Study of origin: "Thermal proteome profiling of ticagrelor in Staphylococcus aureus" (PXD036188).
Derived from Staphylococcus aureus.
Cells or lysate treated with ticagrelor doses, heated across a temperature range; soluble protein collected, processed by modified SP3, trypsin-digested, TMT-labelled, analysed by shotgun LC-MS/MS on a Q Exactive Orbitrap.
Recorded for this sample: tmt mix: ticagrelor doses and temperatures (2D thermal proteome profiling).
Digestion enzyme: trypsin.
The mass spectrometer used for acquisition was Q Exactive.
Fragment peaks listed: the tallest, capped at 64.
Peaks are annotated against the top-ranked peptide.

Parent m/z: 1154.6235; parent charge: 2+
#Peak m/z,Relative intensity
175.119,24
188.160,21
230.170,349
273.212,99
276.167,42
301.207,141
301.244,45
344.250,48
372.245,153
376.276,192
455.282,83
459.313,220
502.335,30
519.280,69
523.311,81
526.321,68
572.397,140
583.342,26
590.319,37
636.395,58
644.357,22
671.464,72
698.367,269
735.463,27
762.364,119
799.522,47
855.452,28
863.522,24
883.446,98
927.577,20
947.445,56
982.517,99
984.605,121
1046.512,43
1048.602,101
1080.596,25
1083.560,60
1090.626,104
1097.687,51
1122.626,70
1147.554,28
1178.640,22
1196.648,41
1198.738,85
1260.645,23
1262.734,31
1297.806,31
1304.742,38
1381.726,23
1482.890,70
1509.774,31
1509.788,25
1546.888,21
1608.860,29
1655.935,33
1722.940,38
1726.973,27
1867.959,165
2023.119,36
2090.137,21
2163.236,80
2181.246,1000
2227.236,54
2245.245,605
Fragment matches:
376.276: y1
523.311: y2
636.395: y3
735.463: y4
863.522: y5
1048.602: y7
1262.734: y9
1546.888: y12
301.207: b1
372.245: b2
519.280: b3
590.319: b4
762.364: b6
947.445: b8
1046.512: b9
1147.554: b10
1260.645: b11
459.313: y2-CH4SO
572.397: y3-CH4SO
671.464: y4-CH4SO
799.522: y5-CH4SO
927.577: y6-CH4SO
984.605: y7-CH4SO
1097.687: y8-CH4SO
1198.738: y9-CH4SO
1297.806: y10-CH4SO
1482.890: y12-CH4SO
455.282: b3-CH4SO
526.321: b4-CH4SO
583.342: b5-CH4SO
698.367: b6-CH4SO
883.446: b8-CH4SO
982.517: b9-CH4SO
1083.560: b10-CH4SO
1196.648: b11-CH4SO
1381.726: b13-CH4SO
1509.788: b14-CH4SO
1608.860: b15-CH4SO
273.212: a1
344.250: a2
1122.626: precursor-CH4SO²⁺
230.170: tag ion
Best candidate: (+229.16)-AAM(+15.99)AGDGQVTLGQQVIM(+15.99)K(+229.16)
Confidence: almost certain
Next best: none
Modifications: a TMT 6/10/11-plex tag on the N-terminus, oxidation on M3, oxidation on M17 and a TMT 6/10/11-plex tag on K18
Calculated monoisotopic mass: 2307.2332 Da
Error: -0.3 ppm
Matched intensity: 58%
Backbone bonds with an ion: 14 of 17
Source protein: ATP-dependent protease subunit HslV (hslV, P65796)
Protein positions: 20-37
Protein's organism: Staphylococcus aureus
Precursor neutral mass: 2307.232 Da